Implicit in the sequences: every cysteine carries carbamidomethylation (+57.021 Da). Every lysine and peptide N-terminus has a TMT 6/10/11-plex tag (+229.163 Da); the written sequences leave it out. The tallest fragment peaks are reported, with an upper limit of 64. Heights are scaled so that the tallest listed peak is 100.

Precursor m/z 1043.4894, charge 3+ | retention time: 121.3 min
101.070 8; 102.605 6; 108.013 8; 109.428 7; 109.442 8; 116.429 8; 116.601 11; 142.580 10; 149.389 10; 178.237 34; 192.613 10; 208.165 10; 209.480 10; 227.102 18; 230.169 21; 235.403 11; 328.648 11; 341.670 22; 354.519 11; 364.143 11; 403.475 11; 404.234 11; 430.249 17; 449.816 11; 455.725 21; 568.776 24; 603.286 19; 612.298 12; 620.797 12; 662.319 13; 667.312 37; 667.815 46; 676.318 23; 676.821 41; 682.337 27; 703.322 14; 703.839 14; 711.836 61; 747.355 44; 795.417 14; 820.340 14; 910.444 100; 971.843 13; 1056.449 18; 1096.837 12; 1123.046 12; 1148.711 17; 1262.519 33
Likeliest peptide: EAHDLDPESQAALFLGQQEGDRSEEQ [90%]
Modifications: only the fixed ones | Elemental formula: C128[13C]4H203N36[15N]O51 | Calculated monoisotopic mass: 3127.4533 Da | Precursor mass error: -2.2 ppm | Share of listed intensity explained: 60% | Bonds covered: 10 of 25 | Organism: Felis catus
Ions assigned: y7 at 820.340 | y11 at 1262.519 | b2 +EA at 430.249 | b4 +HD at 682.337 | b4++ at 341.670 | b5 +L at 795.417 | b6 +D at 910.444 | b6++ at 455.725 | b8++ +PE at 568.776 | b10++ +SQ at 676.318 | b11++ +A at 711.836 | b12++ +A at 747.355 | b9-H2O++ at 603.286 | b10-H2O++ at 667.312 | b11-NH3++ at 703.322 | internal PE at 227.102 | imm. Q at 101.070 | whole tag at 230.169 | b10-H2O++ isotope at 667.815

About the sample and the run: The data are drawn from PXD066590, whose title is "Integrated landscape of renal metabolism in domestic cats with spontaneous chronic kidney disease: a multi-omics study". Sample source (organism): Felis catus. Digestion of the proteins employed trypsin. Run on Orbitrap Fusion Lumos.